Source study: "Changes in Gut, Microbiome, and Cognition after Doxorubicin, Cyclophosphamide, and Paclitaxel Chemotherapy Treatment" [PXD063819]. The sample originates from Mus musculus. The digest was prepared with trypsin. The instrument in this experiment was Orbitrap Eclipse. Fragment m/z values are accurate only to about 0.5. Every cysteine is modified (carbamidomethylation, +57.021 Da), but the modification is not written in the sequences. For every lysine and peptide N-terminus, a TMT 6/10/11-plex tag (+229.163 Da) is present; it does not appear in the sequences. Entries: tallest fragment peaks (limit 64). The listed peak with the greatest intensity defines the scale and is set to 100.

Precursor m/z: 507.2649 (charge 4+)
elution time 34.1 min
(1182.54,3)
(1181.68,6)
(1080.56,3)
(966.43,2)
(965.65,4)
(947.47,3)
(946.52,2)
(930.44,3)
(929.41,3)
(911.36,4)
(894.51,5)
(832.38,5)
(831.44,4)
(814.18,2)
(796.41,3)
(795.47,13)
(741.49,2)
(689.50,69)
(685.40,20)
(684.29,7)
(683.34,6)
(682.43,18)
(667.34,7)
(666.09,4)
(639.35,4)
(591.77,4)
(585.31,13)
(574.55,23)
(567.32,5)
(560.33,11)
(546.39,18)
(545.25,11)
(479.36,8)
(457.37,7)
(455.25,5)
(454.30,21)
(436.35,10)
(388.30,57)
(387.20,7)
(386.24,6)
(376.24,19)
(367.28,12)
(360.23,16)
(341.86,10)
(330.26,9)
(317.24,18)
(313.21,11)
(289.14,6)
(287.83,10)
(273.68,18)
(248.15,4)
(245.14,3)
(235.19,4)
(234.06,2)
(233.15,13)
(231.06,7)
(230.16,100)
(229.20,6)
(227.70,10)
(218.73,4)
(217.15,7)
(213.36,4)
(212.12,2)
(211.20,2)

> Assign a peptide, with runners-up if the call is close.
* HSMPYTDAVLHEIQR - 0.99

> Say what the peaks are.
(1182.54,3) y10 isotope
(1181.68,6) y10
(1080.56,3) y9
(966.43,2) none
(965.65,4) y8
(947.47,3) none
(946.52,2) b6
(930.44,3) none
(929.41,3) none
(911.36,4) none
(894.51,5) y7
(832.38,5) none
(831.44,4) none
(814.18,2) none
(796.41,3) y6 isotope
(795.47,13) y6
(741.49,2) b11++
(689.50,69) none
(685.40,20) none
(684.29,7) none
(683.34,6) none
(682.43,18) y5 or b4
(667.34,7) none
(666.09,4) none
(639.35,4) none
(591.77,4) none
(585.31,13) b3
(574.55,23) none
(567.32,5) none
(560.33,11) none
(546.39,18) none
(545.25,11) y4
(479.36,8) none
(457.37,7) none
(455.25,5) b2 isotope
(454.30,21) b2
(436.35,10) b2-H2O
(388.30,57) none
(387.20,7) none
(386.24,6) none
(376.24,19) none
(367.28,12) b1
(360.23,16) none
(341.86,10) b4++ or y5++
(330.26,9) none
(317.24,18) none
(313.21,11) none
(289.14,6) none
(287.83,10) none
(273.68,18) none
(248.15,4) none
(245.14,3) none
(235.19,4) none
(234.06,2) none
(233.15,13) none
(231.06,7) none
(230.16,100) none
(229.20,6) none
(227.70,10) b2++
(218.73,4) none
(217.15,7) none
(213.36,4) none
(212.12,2) none
(211.20,2) none

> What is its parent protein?
unspecific monooxygenase (Cyp2c65, Q148B1), residues 343 to 357 (not unique: other genes encoding it, 1).

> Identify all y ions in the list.
y4, y6, y7, y8, y9 and y10.

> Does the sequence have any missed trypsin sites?
No site was missed.

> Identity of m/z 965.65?
The signal at m/z 965.65 is annotated y8: the last 8 residues (AVLHEIQR), charge 1+.